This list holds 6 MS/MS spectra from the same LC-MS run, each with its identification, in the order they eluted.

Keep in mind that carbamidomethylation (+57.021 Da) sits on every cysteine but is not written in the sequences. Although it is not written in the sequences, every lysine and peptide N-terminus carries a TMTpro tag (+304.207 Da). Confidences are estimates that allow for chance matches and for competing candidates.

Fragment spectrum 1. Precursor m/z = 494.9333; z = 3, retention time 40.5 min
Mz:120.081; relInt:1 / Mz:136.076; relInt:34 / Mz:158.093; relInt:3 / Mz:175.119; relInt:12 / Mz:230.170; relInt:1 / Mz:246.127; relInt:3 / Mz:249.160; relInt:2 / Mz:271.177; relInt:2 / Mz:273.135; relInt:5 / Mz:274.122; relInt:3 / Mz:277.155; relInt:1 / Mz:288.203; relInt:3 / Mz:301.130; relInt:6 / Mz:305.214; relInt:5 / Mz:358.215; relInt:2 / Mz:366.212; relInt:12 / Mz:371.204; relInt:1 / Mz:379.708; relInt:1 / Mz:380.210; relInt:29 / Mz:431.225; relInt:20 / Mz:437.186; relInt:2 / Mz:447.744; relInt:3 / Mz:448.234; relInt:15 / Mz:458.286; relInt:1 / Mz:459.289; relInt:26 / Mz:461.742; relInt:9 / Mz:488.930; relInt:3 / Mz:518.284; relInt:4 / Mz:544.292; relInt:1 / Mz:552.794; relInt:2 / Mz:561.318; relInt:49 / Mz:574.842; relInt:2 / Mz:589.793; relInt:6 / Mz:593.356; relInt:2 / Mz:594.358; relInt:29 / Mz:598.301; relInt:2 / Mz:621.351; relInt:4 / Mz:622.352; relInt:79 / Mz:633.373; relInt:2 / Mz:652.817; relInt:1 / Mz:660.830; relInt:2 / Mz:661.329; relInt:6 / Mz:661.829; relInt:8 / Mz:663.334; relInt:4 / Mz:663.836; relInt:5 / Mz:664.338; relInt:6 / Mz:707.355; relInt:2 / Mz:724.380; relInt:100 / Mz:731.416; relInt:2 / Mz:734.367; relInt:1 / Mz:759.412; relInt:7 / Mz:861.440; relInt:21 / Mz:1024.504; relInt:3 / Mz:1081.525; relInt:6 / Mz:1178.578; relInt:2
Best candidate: PGYHYICLR, 99%
Elemental formula: C62[13C]7H104N16[15N]2O16S; Theoretical neutral mass: 1481.7774 Da; Mass error: +0.5 ppm
Peak labels: 724.380 y5; 622.352 b3; 561.318 y4; 136.076 imm Y; 594.358 a3; 380.210 b4²⁺; 459.289 b2; 861.440 y6; 431.225 y6²⁺; 448.234 y3; 175.119 y1; 461.742 b5²⁺; 759.412 b4; 1081.525 y8; 301.130 internal YH; 273.135 internal YH-CO; 305.214 whole tag; 518.284 b6²⁺; 158.093 y1-NH3; 288.203 y2; 488.930 precursor-H2O³⁺; 1024.504 y7; 274.122 internal IC; 246.127 internal IC-CO; 598.301 b7²⁺; 249.160 internal YI-CO; 271.177 y2-NH3; 437.186 internal YIC; 731.416 a4; 707.355 y5-NH3; 544.292 y4-NH3; 277.155 internal YI; 371.204 b4-H2O²⁺

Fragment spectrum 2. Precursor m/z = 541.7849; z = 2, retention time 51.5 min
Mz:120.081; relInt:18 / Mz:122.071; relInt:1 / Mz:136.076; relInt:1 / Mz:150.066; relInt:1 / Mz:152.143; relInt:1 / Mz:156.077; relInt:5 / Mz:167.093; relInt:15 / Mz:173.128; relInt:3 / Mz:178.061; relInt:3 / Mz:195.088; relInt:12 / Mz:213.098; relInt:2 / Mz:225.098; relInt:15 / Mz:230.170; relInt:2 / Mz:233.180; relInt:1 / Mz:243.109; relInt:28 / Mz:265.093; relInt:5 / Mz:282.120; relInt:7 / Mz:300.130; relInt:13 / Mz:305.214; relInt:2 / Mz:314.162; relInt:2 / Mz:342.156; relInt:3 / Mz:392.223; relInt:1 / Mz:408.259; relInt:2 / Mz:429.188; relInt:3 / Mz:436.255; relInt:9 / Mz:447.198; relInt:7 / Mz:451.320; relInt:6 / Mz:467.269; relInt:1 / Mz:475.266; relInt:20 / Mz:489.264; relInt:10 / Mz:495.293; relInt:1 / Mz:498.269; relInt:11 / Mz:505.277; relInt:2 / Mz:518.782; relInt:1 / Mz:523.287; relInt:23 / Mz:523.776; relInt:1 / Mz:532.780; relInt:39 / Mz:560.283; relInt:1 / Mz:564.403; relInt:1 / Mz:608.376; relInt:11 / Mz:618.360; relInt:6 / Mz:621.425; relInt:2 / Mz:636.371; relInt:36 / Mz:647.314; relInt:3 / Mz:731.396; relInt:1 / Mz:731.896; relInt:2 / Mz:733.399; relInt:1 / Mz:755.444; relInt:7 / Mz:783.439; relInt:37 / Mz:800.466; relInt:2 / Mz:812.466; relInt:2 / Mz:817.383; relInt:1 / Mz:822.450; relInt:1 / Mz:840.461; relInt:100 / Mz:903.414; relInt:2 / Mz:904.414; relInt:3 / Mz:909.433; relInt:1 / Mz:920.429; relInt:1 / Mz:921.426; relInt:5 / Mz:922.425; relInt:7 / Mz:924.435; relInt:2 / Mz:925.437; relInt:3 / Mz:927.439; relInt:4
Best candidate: MSIFGHS, 99%
Elemental formula: C42[13C]7H76N10[15N]2O13S; Theoretical neutral mass: 1081.5551 Da; Mass error: +0.1 ppm
Peak labels: 840.461 b5; 532.780 precursor-H2O²⁺; 783.439 b4; 636.371 b3; 243.109 y2; 523.287 b2; 120.081 imm F; 167.093 internal GH-CO; 225.098 y2-H2O; 300.130 y3; 195.088 internal GH; 608.376 a3; 489.264 b6²⁺; 436.255 b1; 447.198 y4; 282.120 y3-H2O; 755.444 a4; 618.360 b3-H2O; 647.314 y6; 342.156 internal FGH; 429.188 y4-H2O; 505.277 b2-H2O; 305.214 whole tag; 812.466 a5; 408.259 a1; 560.283 y5; 495.293 a2; 822.450 b5-H2O

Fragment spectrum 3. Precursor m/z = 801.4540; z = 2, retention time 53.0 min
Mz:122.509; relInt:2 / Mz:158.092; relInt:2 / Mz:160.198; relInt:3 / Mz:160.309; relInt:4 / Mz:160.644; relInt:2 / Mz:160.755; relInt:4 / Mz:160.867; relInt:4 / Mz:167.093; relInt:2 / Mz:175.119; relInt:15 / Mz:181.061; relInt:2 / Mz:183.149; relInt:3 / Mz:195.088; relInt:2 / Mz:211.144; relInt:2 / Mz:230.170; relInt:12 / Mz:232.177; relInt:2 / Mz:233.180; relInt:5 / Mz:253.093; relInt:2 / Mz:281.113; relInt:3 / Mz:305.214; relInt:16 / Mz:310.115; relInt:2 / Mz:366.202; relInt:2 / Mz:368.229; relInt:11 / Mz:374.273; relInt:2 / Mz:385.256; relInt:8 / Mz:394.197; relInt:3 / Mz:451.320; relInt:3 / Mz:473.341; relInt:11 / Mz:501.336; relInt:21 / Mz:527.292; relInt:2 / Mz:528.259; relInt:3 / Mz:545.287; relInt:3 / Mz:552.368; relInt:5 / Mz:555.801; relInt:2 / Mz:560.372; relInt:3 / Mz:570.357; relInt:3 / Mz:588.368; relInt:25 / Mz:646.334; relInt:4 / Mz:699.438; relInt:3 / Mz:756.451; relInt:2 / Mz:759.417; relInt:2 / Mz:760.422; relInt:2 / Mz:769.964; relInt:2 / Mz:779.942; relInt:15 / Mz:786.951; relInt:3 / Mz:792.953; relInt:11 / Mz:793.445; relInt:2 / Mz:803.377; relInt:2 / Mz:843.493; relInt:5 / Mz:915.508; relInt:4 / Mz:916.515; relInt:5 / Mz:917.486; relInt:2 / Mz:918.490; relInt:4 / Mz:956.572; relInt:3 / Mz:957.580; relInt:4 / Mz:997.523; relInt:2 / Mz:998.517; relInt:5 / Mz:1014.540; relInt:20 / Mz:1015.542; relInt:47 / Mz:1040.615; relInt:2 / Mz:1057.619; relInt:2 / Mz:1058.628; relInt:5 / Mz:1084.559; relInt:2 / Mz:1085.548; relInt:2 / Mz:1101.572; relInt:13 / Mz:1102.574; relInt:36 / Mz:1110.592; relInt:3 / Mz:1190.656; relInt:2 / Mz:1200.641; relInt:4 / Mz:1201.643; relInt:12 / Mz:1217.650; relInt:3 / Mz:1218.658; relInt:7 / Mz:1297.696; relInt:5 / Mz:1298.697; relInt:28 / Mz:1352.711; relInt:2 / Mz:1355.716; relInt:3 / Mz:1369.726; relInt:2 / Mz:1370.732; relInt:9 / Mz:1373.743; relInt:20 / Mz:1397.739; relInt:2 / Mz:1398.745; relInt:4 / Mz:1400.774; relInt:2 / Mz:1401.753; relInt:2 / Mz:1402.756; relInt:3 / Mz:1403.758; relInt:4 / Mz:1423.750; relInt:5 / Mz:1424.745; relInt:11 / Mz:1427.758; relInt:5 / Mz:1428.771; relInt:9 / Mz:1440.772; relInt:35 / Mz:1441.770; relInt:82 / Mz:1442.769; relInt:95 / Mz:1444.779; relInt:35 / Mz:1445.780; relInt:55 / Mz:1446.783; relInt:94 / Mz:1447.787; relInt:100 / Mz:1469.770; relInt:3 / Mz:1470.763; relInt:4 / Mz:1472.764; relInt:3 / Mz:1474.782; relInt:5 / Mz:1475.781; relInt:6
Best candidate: PVSPGTITCPLR, 99%
Elemental formula: C64[13C]7H121N17[15N]2O20S; Theoretical neutral mass: 1600.8932 Da; Mass error: +0.2 ppm
Peak labels: 588.368 b3; 501.336 b2; 1014.540 y9; 305.214 whole tag; 175.119 y1; 1101.572 y10; 368.229 y3-NH3; 473.341 a2; 385.256 y3; 843.493 b6; 646.334 y5; 1200.641 y11; 570.357 b3-H2O; 545.287 y4; 956.572 b7; 560.372 a3; 1217.650 b9; 528.259 y4-NH3; 917.486 y8; 1057.619 b8; 759.417 y6; 997.523 y9-NH3; 158.092 y1-NH3; 374.273 a1

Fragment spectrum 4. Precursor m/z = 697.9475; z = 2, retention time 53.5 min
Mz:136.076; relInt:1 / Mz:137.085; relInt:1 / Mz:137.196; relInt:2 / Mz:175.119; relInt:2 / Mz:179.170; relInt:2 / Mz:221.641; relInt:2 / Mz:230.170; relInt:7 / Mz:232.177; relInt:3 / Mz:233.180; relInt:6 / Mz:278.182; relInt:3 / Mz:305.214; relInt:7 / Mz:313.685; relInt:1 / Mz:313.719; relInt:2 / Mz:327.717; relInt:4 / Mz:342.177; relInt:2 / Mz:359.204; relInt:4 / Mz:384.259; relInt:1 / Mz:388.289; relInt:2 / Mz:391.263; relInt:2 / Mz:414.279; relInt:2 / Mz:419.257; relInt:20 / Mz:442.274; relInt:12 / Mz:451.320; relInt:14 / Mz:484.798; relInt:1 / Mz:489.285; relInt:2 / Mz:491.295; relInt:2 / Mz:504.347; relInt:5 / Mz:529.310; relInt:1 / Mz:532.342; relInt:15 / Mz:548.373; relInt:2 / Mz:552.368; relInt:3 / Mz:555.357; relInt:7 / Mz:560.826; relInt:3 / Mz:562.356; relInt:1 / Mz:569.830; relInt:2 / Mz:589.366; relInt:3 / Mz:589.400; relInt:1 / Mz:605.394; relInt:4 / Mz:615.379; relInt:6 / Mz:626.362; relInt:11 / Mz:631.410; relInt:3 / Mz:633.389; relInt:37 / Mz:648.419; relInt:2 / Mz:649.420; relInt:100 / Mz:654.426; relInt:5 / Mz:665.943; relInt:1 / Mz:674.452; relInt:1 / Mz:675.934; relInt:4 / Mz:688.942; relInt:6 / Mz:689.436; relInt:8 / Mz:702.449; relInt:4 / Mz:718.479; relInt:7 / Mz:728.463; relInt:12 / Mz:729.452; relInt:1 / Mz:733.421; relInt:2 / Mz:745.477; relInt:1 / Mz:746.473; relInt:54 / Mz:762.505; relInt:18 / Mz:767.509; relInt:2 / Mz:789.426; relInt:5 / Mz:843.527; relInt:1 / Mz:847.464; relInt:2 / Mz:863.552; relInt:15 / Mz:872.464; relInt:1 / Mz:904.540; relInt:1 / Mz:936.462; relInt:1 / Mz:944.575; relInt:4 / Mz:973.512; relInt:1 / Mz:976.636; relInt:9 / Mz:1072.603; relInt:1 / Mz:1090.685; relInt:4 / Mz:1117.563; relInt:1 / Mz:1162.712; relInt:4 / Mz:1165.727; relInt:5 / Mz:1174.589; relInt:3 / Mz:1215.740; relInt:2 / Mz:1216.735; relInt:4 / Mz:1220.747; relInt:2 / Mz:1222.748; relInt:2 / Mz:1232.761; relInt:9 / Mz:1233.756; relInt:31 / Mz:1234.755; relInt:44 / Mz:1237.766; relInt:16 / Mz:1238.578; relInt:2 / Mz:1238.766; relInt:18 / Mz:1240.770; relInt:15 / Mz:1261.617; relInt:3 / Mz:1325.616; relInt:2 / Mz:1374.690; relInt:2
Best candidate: NLTLPTK, 99%
Elemental formula: C51[13C]14H113N11[15N]4O17; Theoretical neutral mass: 1393.8790 Da; Mass error: +1.0 ppm
Peak labels: 649.420 y3; 746.473 b4; 633.389 b3; 419.257 b1; 762.505 y4; 863.552 y5; 532.342 b2; 451.320 y1; 728.463 b4-H2O; 976.636 y6; 689.436 precursor-NH3²⁺; 718.479 a4; 305.214 whole tag; 615.379 b3-H2O; 688.942 precursor-H2O²⁺; 504.347 a2; 944.575 b6; 605.394 a3; 552.368 y2; 631.410 y3-H2O; 391.263 a1; 729.452 b4-NH3; 745.477 y4-NH3; 843.527 b5

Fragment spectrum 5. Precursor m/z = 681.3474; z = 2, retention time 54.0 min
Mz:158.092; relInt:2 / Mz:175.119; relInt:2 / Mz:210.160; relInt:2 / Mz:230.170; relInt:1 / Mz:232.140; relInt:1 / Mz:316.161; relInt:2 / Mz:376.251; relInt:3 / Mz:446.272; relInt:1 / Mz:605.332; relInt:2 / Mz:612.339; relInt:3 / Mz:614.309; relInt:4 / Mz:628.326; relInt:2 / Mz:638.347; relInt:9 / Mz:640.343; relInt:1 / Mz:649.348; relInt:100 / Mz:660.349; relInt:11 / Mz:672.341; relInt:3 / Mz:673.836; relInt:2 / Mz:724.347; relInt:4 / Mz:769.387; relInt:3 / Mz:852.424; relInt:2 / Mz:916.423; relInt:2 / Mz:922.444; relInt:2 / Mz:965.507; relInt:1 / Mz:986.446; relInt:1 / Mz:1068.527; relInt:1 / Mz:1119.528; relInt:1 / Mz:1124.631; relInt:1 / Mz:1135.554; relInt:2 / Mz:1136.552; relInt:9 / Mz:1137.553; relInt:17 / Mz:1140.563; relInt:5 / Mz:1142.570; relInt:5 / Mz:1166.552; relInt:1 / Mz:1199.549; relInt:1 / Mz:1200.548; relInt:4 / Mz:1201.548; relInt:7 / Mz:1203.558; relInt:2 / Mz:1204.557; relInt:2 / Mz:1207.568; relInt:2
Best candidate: AFDMM(+15.99)LTGR, 85%
Elemental formula: C52[13C]7H97N13[15N]2O17S2; Theoretical neutral mass: 1360.6804 Da; Mass error: -0.1 ppm
Peak labels: 649.348 precursor-CH4SO²⁺; 660.349 y6-CH4SO; 638.347 b3; 724.347 y6; 672.341 precursor-H2O²⁺; 769.387 b4; 376.251 b1; 175.119 y1; 922.444 y8-CH4SO; 852.424 b5-CH4SO; 916.423 b5; 158.092 y1-NH3; 316.161 y3-NH3; 986.446 y8; 232.140 y2; 965.507 b6-CH4SO; 446.272 y4

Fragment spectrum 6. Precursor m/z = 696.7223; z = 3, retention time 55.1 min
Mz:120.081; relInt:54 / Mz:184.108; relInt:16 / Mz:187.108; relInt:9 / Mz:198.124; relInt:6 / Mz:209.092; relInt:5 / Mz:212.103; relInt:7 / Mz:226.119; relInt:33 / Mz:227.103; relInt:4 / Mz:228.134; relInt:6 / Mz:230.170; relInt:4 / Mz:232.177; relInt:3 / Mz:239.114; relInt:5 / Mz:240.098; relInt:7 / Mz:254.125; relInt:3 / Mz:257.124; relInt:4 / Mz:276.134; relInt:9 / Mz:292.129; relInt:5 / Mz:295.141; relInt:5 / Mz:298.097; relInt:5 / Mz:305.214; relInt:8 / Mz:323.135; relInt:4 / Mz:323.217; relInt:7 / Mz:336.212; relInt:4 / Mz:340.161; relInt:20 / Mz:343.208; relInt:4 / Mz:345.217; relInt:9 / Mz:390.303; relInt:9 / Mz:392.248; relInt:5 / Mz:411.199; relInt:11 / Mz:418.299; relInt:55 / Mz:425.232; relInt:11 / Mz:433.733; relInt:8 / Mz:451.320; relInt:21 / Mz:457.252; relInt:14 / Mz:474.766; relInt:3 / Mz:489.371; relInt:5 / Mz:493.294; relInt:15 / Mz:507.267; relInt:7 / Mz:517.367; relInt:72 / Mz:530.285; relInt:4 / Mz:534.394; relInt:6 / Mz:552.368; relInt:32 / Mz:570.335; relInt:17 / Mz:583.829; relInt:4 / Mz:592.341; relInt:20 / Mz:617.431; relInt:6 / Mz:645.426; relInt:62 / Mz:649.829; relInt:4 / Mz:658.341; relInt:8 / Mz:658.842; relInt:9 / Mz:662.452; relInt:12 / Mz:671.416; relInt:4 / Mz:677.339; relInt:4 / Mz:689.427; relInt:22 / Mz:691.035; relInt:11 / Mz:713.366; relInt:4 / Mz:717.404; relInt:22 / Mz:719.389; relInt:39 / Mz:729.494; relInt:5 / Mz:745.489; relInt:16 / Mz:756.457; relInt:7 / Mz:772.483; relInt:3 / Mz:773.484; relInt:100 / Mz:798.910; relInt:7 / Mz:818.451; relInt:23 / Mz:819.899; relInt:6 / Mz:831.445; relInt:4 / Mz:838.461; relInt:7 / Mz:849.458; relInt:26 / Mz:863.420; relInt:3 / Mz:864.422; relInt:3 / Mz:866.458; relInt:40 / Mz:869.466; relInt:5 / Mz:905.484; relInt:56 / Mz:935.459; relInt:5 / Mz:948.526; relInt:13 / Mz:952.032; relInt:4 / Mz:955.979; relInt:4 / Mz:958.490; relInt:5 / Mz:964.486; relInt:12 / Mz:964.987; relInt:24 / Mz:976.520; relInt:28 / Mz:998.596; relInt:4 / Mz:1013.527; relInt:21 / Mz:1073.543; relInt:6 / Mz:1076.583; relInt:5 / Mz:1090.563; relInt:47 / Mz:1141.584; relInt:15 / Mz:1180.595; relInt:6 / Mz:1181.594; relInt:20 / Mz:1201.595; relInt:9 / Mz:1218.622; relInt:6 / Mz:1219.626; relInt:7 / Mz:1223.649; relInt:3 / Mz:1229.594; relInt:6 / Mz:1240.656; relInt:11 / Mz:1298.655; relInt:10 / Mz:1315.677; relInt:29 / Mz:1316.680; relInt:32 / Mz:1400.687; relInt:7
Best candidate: LVQQPQNASTFINRPA, 99%
Elemental formula: C86[13C]7H151N25[15N]2O27; Theoretical neutral mass: 2087.1448 Da; Mass error: +0.1 ppm
Peak labels: 773.484 b4; 517.367 b2; 645.426 b3; 905.484 y8; 418.299 b1; 120.081 imm F; 1090.563 y10; 226.119 internal QP; 1316.680 y12 13C; 1315.677 y12; 976.520 y9; 818.451 y7; 717.404 y6; 340.161 internal PQN; 570.335 y5; 745.489 a4; 457.252 y4; 411.199 internal PQNA; 1298.655 y12-NH3; 187.108 y2; 390.303 a1; 658.842 y12²⁺ 13C; 1201.595 y11-NH3; 658.341 y12²⁺; 305.214 whole tag; 756.457 b4-NH3; 1219.626 y11 13C; 617.431 a3; 198.124 internal QP-CO; 1218.622 y11; 228.134 internal VQ; 1073.543 y10-NH3; 489.371 a2; 257.124 internal QQ; 649.829 y12-NH3²⁺; 998.596 b6; 343.208 y3; 713.366 y13-H2O²⁺

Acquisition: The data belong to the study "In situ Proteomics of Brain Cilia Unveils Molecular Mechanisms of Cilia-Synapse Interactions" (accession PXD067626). Organism: Mus musculus. Streptavidin bead enrichment of biotinylated proteins, on-bead trypsin digestion, TMTpro labelling, pooling, high-pH reversed-phase fractionation (6 or 12 fractions); nanoLC on Accucore C18 with FAIMS on Orbitrap Exploris 480 or Ascend, HCD MS2. Conditions of this sample: extract: streptavidin-enriched biotinylated proteins; fraction: fraction 9. Cleavage enzyme: trypsin. Spectra were acquired by HCD fragmentation.